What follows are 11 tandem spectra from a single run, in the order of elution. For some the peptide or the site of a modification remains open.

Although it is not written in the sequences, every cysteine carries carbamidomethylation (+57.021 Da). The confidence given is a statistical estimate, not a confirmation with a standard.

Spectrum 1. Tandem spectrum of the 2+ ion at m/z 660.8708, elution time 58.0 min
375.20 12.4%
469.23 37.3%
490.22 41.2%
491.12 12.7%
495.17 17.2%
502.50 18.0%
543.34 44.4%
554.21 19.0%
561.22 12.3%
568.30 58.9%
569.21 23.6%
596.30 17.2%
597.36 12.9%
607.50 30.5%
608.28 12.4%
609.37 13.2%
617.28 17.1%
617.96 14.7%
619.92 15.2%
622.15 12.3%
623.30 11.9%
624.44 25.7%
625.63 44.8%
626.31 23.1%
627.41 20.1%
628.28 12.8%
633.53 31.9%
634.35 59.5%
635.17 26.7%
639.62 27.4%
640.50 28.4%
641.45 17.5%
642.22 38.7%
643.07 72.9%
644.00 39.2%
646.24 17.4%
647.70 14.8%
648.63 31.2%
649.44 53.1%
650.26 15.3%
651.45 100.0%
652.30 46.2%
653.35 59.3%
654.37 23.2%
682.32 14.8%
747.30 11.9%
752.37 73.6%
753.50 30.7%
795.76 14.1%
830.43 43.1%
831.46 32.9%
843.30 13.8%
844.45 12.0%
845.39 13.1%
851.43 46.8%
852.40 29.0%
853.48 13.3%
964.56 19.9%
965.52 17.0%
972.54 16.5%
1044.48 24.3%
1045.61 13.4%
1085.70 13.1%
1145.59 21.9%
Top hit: GAVGALVVYDVTR picked at isotope +1 (strong); alternatively GAVGALVVYDISR picked at isotope +1 (very weak)
Molecular formula: C59H98N16O18 | Cleavages seen: 9 of 12 | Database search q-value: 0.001
Peak identities, taking the likeliest candidate: y3 at 375.20 | y4 at 490.22 | y5 at 653.35 | y6 at 752.37 | y7 at 851.43 | y8 at 964.56 | y11^2+ at 596.30 | b6 at 469.23 | b7 at 568.30 | b9 at 830.43 | b11 at 1044.48 | b12 at 1145.59 | prec-H2O^2+ at 651.45 | y4 isotope at 491.12 | b7 isotope at 569.21 | y5 isotope at 654.37 | y6 isotope at 753.50 | y7 isotope at 852.40 | b11 isotope at 1045.61

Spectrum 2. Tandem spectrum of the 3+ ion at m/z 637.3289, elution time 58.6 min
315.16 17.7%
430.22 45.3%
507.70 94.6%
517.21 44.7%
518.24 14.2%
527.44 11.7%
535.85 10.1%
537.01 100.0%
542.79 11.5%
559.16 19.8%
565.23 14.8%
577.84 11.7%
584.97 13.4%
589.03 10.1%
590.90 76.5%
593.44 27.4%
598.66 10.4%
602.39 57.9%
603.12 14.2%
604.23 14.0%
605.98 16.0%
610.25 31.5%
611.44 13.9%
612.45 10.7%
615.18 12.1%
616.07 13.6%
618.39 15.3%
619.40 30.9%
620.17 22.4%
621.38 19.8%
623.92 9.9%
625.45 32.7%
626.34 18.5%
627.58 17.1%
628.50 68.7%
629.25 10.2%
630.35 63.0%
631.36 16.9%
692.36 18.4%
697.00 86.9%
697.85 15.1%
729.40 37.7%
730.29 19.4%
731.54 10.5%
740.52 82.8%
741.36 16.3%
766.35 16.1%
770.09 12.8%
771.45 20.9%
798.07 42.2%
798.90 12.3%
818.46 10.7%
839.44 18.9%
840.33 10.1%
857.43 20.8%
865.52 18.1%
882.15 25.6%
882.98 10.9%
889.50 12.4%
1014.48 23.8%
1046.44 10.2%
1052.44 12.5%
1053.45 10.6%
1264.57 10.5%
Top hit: KFQDLGEAYQVLSDPAK picked at isotope +1 (very strong)
Molecular formula: C86H133N21O28 | Cleavages seen: 8 of 16 | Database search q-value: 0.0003
Peak identities: y3 at 315.16 | y4 at 430.22 | y5 at 517.21 | y6 at 630.35 | y7 at 729.40 | y8 at 857.43 | b7 at 818.46 | b8 at 889.50 | b9 at 1052.44 | b10^2+ at 590.90 | b12^2+ at 697.00 | b13^2+ at 740.52 | b14^2+ at 798.07 | y8-H2O at 839.44 | b16^2+ or y16-H2O^2+ at 882.15 | y5 isotope at 518.24 | y6 isotope at 631.36 | y7 isotope at 730.29 | y8-H2O isotope at 840.33 | b9 isotope at 1053.45

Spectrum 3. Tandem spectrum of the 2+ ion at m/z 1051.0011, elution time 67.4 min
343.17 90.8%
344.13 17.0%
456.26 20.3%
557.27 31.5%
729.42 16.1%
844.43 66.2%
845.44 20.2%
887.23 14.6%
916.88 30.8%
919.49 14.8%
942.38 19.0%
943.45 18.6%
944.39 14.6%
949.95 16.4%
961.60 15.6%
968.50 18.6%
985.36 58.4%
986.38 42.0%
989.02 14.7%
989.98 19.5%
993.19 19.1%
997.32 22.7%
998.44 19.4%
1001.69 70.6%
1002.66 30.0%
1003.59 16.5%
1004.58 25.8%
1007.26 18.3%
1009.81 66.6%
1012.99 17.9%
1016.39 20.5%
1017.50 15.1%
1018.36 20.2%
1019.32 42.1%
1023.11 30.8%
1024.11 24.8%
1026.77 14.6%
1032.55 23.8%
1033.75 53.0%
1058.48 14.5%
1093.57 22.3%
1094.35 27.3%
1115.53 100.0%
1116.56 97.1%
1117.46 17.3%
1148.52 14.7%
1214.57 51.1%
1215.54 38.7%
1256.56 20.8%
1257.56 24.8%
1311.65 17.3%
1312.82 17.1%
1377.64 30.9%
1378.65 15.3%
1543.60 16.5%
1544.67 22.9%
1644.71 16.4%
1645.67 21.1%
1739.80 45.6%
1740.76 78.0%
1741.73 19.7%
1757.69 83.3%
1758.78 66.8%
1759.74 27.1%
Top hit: AMLDEYYVGDVDTATIPAR picked at isotope +1 (very strong)
Molecular formula: C92H142N22O32S | Cleavages seen: 11 of 18 | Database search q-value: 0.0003
Peak identities: y3 at 343.17 | y4 at 456.26 | y5 at 557.27 | y7 at 729.42 | y8 at 844.43 | y9 at 943.45 | y10 at 1058.48 | y11 at 1115.53 | y12 at 1214.57 | y13 at 1377.64 | y17^2+ at 949.95 | b8 at 985.36 | b11 at 1256.56 | b14 at 1543.60 | b15 at 1644.71 | b16 at 1757.69 | b16-H2O at 1739.80 | y8 isotope at 845.44 | b8 isotope at 986.38 | y12 isotope at 1215.54 | y13 isotope at 1378.65 | b16 isotope at 1758.78

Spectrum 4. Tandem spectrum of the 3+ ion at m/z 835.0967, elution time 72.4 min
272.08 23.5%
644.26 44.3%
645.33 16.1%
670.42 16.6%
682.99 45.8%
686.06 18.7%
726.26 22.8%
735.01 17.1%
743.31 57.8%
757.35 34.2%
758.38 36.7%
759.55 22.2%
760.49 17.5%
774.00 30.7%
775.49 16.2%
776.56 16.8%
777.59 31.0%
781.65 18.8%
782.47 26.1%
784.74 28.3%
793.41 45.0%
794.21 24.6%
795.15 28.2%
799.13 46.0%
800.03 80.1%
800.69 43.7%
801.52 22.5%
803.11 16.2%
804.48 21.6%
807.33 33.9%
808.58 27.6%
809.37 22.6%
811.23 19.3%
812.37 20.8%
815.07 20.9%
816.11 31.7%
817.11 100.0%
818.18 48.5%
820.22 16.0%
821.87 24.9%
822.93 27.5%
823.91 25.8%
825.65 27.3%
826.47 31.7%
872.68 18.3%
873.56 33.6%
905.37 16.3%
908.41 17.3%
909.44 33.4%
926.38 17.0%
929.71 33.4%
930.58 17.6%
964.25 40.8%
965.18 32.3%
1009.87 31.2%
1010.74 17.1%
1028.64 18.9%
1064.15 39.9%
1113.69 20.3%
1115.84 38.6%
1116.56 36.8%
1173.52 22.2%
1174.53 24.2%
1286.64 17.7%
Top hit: YLVAQGCIKPLCDLLICPDPR picked at isotope +2 (moderate); alternatively YLVAQ[Deamidated]GCIKPLCDLLICPDPR picked at isotope +1 (very weak)
Peak identities, taking the likeliest candidate: y2 at 272.08 | y5 at 644.26 | y6 at 757.35 | y12^2+ at 735.01 | y13^2+ at 799.13 | y16^2+ at 964.25 | b8 at 905.37 | b16^2+ at 929.71 | b17^2+ at 1009.87 | b19^2+ at 1115.84 | y17^3+ or y11^2+ at 686.06 | y5 isotope at 645.33

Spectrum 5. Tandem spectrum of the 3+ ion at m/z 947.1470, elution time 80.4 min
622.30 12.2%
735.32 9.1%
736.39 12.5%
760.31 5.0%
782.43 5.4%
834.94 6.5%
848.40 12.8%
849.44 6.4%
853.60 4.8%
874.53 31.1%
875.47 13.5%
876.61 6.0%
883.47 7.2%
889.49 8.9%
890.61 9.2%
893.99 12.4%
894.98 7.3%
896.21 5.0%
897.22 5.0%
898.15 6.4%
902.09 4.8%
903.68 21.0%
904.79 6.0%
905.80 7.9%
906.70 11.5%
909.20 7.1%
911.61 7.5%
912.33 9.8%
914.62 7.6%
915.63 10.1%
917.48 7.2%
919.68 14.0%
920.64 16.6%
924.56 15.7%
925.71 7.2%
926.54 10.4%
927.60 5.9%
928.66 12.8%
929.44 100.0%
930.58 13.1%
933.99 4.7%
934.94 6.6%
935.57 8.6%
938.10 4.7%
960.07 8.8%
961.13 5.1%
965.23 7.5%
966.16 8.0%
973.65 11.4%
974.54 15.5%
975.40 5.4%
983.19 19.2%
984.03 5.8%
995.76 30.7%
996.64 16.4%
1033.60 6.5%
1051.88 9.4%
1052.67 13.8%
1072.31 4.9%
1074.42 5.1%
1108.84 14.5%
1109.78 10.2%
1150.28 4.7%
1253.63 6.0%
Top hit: HCPNALVNM[Oxidation]ISNPVNSTVPIAAEVFK picked at isotope +1 (weak)
Peak identities: y8 at 874.53 | y9 at 973.65 | y14^2+ at 736.39 | y17^2+ at 893.99 | b11 at 1253.63 | b14^2+ at 782.43 | b18^2+ at 983.19 | b8-NH3 at 889.49 | b17-H2O^2+ at 924.56 | y8 isotope at 875.47

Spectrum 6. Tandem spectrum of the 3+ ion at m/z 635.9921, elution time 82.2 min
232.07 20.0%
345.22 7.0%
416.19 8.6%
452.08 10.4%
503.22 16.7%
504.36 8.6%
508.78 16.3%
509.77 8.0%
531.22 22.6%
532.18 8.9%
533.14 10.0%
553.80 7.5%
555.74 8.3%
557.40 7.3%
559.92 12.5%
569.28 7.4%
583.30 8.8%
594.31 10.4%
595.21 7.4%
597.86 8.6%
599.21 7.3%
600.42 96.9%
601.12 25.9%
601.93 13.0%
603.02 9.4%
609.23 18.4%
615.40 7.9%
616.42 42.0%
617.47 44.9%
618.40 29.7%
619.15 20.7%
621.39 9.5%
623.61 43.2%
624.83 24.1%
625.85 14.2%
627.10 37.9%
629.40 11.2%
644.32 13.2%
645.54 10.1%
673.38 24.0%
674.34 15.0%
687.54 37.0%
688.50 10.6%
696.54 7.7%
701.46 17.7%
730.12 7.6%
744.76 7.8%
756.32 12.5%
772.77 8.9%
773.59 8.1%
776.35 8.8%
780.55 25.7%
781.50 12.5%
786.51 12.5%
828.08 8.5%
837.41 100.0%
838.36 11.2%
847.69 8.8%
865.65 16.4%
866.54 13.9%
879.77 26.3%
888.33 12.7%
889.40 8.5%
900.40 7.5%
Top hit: QCAPSIVFIDEIDAIGR picked at isotope +2 (strong)
Molecular formula: C83H134N22O27S | Cleavages seen: 10 of 16 | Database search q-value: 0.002
Peak identities: y2 at 232.07 | y3 at 345.22 | y4 at 416.19 | y5 at 531.22 | y6 at 644.32 | y14^2+ at 772.77 | b7 at 756.32 | b8^2+ at 452.08 | b9^2+ at 508.78 | b12^2+ at 687.54 | b13^2+ at 744.76 | b14^2+ at 780.55 | b15^2+ at 837.41 | b16^2+ at 865.65 | y11-H2O^2+ at 615.40 | b10-H2O^2+ at 557.40 | y8 or y16^2+ at 888.33 | y5 isotope at 532.18

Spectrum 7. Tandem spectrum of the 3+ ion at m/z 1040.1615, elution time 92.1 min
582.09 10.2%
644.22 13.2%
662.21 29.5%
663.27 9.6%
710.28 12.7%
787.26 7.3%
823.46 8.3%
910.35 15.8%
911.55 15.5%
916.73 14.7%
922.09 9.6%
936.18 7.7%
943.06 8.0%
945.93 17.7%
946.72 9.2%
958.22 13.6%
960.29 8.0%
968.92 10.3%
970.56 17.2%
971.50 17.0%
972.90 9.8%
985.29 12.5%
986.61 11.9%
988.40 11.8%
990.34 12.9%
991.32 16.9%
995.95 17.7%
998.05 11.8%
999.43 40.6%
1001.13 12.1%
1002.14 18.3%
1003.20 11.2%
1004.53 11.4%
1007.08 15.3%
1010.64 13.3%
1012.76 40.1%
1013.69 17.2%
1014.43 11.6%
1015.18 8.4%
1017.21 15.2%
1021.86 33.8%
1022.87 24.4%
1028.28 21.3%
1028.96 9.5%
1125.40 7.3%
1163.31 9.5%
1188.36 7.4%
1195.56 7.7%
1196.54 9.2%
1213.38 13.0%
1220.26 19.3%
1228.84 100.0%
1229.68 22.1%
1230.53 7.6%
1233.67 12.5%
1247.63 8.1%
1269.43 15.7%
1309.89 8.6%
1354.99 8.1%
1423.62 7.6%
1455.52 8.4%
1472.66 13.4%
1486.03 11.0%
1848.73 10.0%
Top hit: SSVCDIPPVGLAMSSTFVGNSTSIQEMFR picked at isotope +1 (strong)
Molecular formula: C133H213N35O45S3 | Cleavages seen: 10 of 28 | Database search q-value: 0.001
Peak identities: y4 at 582.09 | y5 at 710.28 | y6 at 823.46 | y7 at 910.35 | y11 at 1269.43 | y23^2+ at 1228.84 | b6 at 662.21 | b10 at 1012.76 | b11 at 1125.40 | b12 at 1196.54 | b18 at 1848.73 | b20^2+ at 1010.64 | b6-H2O at 644.22 | y27^2+ or b28^2+ at 1472.66 | b6 isotope at 663.27 | b10 isotope at 1013.69

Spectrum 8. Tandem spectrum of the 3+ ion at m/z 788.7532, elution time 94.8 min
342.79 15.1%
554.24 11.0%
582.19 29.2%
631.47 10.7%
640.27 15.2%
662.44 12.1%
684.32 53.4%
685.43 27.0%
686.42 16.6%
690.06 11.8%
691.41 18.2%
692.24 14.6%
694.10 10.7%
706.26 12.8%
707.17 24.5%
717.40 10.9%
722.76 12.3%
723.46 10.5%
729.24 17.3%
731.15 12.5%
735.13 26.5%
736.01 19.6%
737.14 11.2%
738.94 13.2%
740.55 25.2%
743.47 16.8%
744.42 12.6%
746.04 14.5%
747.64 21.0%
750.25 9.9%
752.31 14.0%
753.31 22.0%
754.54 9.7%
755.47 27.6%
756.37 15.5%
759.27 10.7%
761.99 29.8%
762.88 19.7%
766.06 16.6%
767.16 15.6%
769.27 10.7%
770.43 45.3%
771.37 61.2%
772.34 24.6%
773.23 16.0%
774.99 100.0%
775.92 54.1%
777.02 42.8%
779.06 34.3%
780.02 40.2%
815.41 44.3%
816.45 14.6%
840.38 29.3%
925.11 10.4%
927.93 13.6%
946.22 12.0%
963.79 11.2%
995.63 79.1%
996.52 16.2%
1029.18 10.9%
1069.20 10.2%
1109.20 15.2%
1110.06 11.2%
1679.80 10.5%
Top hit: YQTLNGVEFLLGNVMPPPVFK picked at isotope +1 (weak)
Peak identities: y6 at 684.32 | y6^2+ at 342.79 | y7 at 815.41 | b11^2+ at 640.27 | b14^2+ at 774.99 | b15 at 1679.80 | b15^2+ at 840.38 | b20^2+ at 1109.20 | b7-NH3 at 759.27 | b14-H2O^2+ at 766.06 | y6 isotope at 685.43 | y7 isotope at 816.45

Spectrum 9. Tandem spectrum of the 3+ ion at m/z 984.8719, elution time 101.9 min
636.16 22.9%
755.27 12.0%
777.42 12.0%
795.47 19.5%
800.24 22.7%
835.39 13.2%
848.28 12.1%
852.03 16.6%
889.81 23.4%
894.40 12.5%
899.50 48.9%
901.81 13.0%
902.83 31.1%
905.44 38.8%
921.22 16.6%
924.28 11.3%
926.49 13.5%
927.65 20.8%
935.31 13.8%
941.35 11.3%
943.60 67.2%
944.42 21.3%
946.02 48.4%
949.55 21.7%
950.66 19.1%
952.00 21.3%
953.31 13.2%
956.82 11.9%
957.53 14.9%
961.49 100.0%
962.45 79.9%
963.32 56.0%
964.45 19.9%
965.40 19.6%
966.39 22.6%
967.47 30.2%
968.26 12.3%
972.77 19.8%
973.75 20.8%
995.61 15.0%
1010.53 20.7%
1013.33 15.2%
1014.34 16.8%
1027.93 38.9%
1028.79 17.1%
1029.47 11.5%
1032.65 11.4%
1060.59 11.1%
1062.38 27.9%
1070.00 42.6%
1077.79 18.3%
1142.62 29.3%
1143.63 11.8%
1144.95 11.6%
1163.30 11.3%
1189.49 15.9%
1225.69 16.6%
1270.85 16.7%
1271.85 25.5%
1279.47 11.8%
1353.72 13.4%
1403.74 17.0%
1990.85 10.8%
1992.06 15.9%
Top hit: VLLSISSLLTDPNPDDPLVPEIAQLYK picked at isotope +2 (strong)
Molecular formula: C135H220N30O43 | Cleavages seen: 8 of 26 | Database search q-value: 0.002
Peak identities: y8 at 961.49 | y9 at 1060.59 | y11 at 1270.85 | y16^2+ at 905.44 | y18^2+ at 1013.33 | y19^2+ at 1070.00 | b9 at 926.49 | b11 at 1142.62 | b13 at 1353.72 | b17^2+ at 889.81 | b18^2+ at 946.02 | b19^2+ at 995.61 | b8-H2O at 795.47 | b11 isotope at 1143.63

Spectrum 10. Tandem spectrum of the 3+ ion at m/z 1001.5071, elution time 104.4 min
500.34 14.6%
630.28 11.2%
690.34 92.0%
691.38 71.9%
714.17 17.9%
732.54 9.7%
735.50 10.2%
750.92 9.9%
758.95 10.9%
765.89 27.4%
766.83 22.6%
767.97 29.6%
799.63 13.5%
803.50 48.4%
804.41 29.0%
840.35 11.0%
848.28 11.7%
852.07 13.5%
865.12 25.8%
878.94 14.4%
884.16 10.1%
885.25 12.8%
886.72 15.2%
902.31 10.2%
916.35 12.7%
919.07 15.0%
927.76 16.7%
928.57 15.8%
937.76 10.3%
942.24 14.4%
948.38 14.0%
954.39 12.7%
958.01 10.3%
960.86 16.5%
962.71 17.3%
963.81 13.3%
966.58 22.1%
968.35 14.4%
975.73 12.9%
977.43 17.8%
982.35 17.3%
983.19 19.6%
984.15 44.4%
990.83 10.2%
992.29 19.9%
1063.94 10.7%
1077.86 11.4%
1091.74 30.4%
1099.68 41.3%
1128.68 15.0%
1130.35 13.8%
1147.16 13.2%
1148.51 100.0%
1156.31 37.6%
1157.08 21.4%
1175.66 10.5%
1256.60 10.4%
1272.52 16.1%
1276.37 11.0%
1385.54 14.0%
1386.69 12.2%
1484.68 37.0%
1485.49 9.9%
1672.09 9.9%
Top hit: TLCEDNDPIDVLVLM[Oxidation]QEPVLPGTFLR picked at isotope +2 (strong)
Molecular formula: C132H214N32O43S2 | Cleavages seen: 9 of 25 | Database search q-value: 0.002
Peak identities: y6 at 690.34 | y7 at 803.50 | y9^2+ at 500.34 | y10 at 1128.68 | y11 at 1256.60 | y13^2+ at 758.95 | y15^2+ at 865.12 | b7 at 848.28 | b11 at 1272.52 | b12 at 1385.54 | b13 at 1484.68 | b19^2+ at 1099.68 | b20^2+ at 1156.31 | b20-H2O^2+ at 1147.16 | b14^2+ or y14-H2O^2+ at 799.63 | y7 isotope at 804.41 | b12 isotope at 1386.69 | b13 isotope at 1485.49

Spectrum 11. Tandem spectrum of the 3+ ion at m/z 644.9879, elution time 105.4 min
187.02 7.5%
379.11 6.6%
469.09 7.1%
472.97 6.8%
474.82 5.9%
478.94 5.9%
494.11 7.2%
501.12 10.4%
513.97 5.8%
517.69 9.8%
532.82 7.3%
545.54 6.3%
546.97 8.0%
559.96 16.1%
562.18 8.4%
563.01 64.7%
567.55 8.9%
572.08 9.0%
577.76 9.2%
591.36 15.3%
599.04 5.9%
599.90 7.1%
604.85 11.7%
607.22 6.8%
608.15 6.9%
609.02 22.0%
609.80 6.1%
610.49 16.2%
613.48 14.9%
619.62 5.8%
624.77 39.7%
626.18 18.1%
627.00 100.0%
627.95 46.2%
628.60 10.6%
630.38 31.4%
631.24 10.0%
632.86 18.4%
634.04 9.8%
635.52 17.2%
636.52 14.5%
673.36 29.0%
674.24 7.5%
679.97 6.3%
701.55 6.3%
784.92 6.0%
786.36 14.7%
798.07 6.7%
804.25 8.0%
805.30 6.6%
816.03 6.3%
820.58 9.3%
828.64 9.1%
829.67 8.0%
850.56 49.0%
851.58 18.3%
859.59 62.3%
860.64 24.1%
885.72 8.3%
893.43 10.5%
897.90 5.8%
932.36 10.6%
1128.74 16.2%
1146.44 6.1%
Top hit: DVMDLVLLTQYFDTMK picked at isotope +1 (very strong)
Molecular formula: C87H138N18O27S2 | Cleavages seen: 10 of 15 | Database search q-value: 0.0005
Peak identities: y3 at 379.11 | y4 at 494.11 | y6 at 804.25 | y7 at 932.36 | y8^2+ at 517.69 | y9 at 1146.44 | y10^2+ at 630.38 | y11^2+ at 679.97 | y14^2+ at 859.59 | b6 at 673.36 | b7 at 786.36 | b9^2+ at 501.12 | b10 at 1128.74 | b15^2+ at 893.43 | y13-H2O^2+ at 784.92 | y14-H2O^2+ at 850.56 | a2 at 187.02 | b6 isotope at 674.24

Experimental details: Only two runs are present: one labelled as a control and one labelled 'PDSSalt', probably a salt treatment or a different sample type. Proteins were proteolysed with trypsin. Tandem mass spectra were obtained by CID. Fragment masses are of low resolution, good to about 0.5 m/z.